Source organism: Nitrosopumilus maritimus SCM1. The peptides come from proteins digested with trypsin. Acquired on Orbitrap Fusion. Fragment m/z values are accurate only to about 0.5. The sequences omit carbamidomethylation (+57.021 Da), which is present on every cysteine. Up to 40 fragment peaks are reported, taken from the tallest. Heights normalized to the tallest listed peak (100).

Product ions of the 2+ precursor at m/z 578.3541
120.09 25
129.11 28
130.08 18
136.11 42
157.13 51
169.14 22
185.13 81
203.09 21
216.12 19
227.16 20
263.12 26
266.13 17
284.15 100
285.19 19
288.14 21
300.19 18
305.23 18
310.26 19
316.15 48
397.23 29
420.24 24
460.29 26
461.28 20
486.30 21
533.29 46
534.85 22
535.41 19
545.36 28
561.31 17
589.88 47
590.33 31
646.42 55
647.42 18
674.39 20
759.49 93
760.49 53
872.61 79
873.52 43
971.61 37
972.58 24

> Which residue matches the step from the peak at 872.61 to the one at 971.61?
The spacing of 99.00 matches valine (V), whose residue mass is 99.07.

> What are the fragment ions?
284.15 b3, 759.49 y7, 185.13 b2, 872.61 y8, 646.42 y6, 760.49 y7 iso1, 157.13 a2, 533.29 y5, 873.52 y8 iso1, 971.61 y9, 397.23 b4, 129.11 y1-18, 972.58 y9 iso1, 420.24 y4, 534.85 y10^2, 288.14 y3-17, 486.30 y9^2, 216.12 y2-18, 647.42 y6 iso1, 305.23 y3, 266.13 b3-18

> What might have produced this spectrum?
SPVILILDASK
Match confidence: confident, 99%